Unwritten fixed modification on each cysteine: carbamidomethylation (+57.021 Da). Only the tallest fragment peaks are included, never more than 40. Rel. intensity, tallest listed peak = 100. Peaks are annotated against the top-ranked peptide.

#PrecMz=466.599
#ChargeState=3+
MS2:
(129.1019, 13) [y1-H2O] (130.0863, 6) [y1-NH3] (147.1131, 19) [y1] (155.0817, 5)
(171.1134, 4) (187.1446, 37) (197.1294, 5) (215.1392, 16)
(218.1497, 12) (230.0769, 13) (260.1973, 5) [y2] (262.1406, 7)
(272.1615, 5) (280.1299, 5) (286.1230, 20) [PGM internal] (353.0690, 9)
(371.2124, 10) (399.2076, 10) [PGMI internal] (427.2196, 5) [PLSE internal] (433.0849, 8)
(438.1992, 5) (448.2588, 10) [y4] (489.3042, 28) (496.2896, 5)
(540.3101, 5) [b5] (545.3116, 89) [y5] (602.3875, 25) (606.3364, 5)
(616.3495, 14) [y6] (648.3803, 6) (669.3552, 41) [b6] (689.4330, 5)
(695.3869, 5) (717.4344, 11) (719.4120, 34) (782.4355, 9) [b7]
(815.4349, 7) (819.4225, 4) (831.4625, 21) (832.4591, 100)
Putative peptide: NKPLSELAPGMIK (confident)
Theoretical neutral mass: 1396.7748 Da
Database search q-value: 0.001
Residues the ladder does not order: N1-S5, G10-M11

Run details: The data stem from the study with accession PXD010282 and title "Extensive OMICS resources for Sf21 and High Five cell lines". The study's record names Spodoptera frugiperda and Trichoplusia ni. Experimental condition: strain: High Five; material: cells; extract: tryptic peptides, high pH reversed-phase prefractionated; method: MaxQuant Andromeda peak list, HCD FTMS. Digestion protease: trypsin. Fragments with a clear isotope pattern were recalculated as singly charged ions.